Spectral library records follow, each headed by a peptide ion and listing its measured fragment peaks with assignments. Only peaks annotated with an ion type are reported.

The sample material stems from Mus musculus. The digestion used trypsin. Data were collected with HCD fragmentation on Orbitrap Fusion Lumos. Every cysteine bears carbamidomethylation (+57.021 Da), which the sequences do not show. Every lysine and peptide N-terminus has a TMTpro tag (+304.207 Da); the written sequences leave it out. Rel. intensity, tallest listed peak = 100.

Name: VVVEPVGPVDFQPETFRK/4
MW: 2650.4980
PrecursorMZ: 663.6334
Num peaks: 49
102.055 8 Imm-E
120.081 5 Imm-F
155.082 15 GP internal
169.134 36 PV-CO internal
197.129 11 PV internal
227.103 3 EP internal
229.119 3 VE internal
254.150 16 PVG internal
305.215 7 intact tag
312.156 8 PVD internal
369.177 6 GPVD internal
376.288 8 a(1)
404.284 29 b(1)
428.273 2 y(4)^2
451.320 8 y(1)
459.224 2 PVDF internal
475.357 2 a(2)
503.352 48 b(2)
541.321 24 y(6)^2
556.641 5 y(11)^3
574.426 3 a(3)
587.282 2 PVDFQ internal
596.345 2 y(7)-H2O^2
596.839 4 y(7)-NH3^2
602.421 45 b(3)
605.350 11 y(7)^2
641.024 3 y(14)^3
678.885 32 y(8)^2
703.471 7 a(4)
727.886 2 y(9)-NH3^2
728.388 2 y(9)-NH3^2 13C
731.464 100 b(4)
736.398 47 y(9)^2
785.933 19 y(10)^2
828.519 4 b(5)
834.460 31 y(11)^2
854.459 4 y(12)-NH3^2
862.970 46 y(12)^2
899.589 2 a(6)
912.505 6 y(13)^2
913.006 8 y(13)^2 13C
927.589 8 b(6)
961.035 6 y(14)^2
984.605 6 b(7)
1064.610 4 y(6)-NH3
1081.635 20 y(6)
1209.687 2 y(7)
1356.766 3 y(8)
1471.786 2 y(9)
Probability correct: 99%

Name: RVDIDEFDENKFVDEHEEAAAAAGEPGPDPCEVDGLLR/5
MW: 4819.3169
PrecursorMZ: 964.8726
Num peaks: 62
102.055 3 Imm-E
110.071 10 Imm-H
155.082 13 PG internal
175.119 11 y(1)
185.093 3 PD-CO internal
213.087 10 PD internal
230.096 3 PC-CO internal
252.135 3 PGP internal
258.091 7 PC internal
267.110 5 EH internal
270.109 13 GPD internal
288.204 3 y(2)
305.215 3 intact tag
338.210 11 b(3)^2
367.162 42 PGPD internal
378.142 2 EHE-H2O internal
387.134 6 PCE internal
396.152 4 EHE internal
452.266 11 b(5)^2
458.309 44 y(4)
486.203 3 PCEV internal
516.786 3 b(6)^2
525.195 3 EHEE internal
529.770 25 y(9)^2
573.336 9 y(5)
601.230 5 PCEVD internal
635.810 6 y(11)^2
647.836 13 b(8)^2
657.355 7 b(11)^3
664.322 4 y(12)^2
672.406 13 y(6)
675.413 9 b(3)
706.380 6 b(12)^3
712.356 3 b(9)^2
712.848 27 y(13)^2
739.401 7 b(13)^3
777.744 18 b(14)^3
783.440 3 y(7)-H2O
801.449 13 y(7)
820.759 17 b(15)^3
866.445 8 b(16)^3
903.528 11 b(5)
909.459 14 b(17)^3
952.475 18 b(18)^3
961.480 14 y(8)
976.153 14 b(19)^3
985.529 5 b(11)^2
999.832 14 b(20)^3
1023.513 7 b(21)^3
1032.566 3 b(6)
1047.191 2 b(22)^3
1047.523 7 b(22)^3 13C
1058.533 100 y(9)
1059.062 5 b(12)^2
1108.598 6 b(13)^2
1166.112 15 b(14)^2
1173.559 5 y(10)
1230.633 7 b(15)^2
1270.612 7 y(11)
1294.665 8 b(8)
1327.635 8 y(12)
1424.688 18 y(13)
Probability correct: 99%

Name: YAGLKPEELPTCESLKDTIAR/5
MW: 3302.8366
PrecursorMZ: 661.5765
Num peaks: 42
102.055 2 Imm-E
171.113 4 GL internal
175.119 5 y(1)
199.108 10 PT internal
227.103 21 PE internal
246.156 2 y(2)
259.093 2 EE internal
305.215 13 intact tag
338.135 1 PEE-H2O internal
356.146 23 PEE internal
359.241 1 y(3)
440.284 2 a(1)
441.235 2 ELPT internal
460.288 12 y(4)
468.279 7 b(1)
469.230 4 PEEL internal
488.183 1 PTCE internal
504.312 4 y(6)^2
530.364 2 KP internal
539.316 5 b(2)
560.855 3 y(7)^2
565.641 7 y(12)^3
571.366 100 b(5)^2
575.316 4 y(5)
596.338 22 b(3)
604.371 10 y(8)^2
668.893 8 y(9)^2
674.453 1 AGLK internal
681.427 3 a(4)
684.414 9 b(7)^2
709.422 8 b(4)
748.935 34 b(8)^2
788.450 2 KPEE internal
799.433 13 y(11)^2
805.484 11 b(9)^2
838.952 5 y(12)-H2O^2
847.959 42 y(12)^2
904.501 3 y(13)^2
969.024 2 y(14)^2
1033.539 1 y(15)^2
1082.066 2 y(16)^2
1207.732 2 y(8)
Probability correct: 99%